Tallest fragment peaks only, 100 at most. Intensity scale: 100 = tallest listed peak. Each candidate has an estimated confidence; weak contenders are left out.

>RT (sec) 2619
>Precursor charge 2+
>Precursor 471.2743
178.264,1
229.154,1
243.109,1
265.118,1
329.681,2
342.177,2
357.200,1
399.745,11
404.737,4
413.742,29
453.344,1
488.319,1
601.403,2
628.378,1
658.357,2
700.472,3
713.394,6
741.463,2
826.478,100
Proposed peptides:
1. AELATRAIP (70%)
2. AELATRALP (25%)
Observed mass: 940.534 Da
Assigned peaks (best match):
y2	229.154
y6	628.378
y7	741.463
b7	713.394
b7++	357.200
b8	826.478
b8++	413.742
b8-H2O++	404.737

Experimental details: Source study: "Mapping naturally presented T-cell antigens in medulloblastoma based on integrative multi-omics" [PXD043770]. Organism: Homo sapiens. The sample: material: brain tumor tissue; clinical group: medulloblastoma; extract: HLA class I immunoprecipitation (W6/32). Digestion: none; peptides measured without protease treatment. Mass spectrometer: Orbitrap Fusion Lumos. Fragmentation method: CID.